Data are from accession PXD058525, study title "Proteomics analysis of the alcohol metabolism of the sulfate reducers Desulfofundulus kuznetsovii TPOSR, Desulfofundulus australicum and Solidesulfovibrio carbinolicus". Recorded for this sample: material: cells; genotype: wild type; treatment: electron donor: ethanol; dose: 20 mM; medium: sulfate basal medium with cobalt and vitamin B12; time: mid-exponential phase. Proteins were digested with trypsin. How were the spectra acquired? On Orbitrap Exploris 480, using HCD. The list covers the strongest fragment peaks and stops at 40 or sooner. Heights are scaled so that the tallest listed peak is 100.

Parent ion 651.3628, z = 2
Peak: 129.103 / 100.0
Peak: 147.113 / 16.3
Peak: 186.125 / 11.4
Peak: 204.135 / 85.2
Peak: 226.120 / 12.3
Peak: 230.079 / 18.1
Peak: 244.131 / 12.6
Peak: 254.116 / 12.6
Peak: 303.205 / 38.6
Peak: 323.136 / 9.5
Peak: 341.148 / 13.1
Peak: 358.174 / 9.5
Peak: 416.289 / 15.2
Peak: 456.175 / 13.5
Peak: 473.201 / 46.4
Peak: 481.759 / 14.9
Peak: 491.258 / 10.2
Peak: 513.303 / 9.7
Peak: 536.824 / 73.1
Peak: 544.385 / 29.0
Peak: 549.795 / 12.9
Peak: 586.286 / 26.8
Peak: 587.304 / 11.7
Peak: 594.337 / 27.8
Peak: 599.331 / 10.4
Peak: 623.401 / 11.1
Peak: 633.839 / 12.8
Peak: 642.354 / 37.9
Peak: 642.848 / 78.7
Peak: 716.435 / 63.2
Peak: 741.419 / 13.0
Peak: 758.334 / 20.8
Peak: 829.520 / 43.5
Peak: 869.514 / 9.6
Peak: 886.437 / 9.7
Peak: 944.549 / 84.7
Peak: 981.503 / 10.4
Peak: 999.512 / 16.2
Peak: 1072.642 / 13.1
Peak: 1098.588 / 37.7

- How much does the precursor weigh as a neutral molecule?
  Subtract 1.00728 from the m/z and multiply the result by 2: 1300.711 Da.

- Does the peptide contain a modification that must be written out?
  No, nothing to report.

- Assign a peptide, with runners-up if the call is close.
  - NDKDIGDKLVGK: 99%

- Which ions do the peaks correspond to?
  129.103: y1-H2O; 147.113: y1; 186.125: y2-H2O; 204.135: y2; 230.079: b2; 244.131: int. DK; 303.205: y3; 341.148: b3-NH3; 358.174: b3; 416.289: y4; 456.175: b4-NH3; 473.201: b4; 491.258: b9-H2O++; 536.824: y10++; 544.385: y5; 549.795: b10++; 586.286: b5; 594.337: y11++; 642.354: precursor-H2O++; 642.848: precursor-NH3++; 716.435: y7; 758.334: b7; 829.520: y8; 886.437: b8; 944.549: y9; 981.503: b9-H2O; 999.512: b9; 1072.642: y10; 1098.588: b10

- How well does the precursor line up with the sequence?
  Against the calculated m/z of 651.3566, the error is +9.5 ppm.

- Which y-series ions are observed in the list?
  y1, y2, y3, y4, y5, y7, y8, y9, y10 and y11.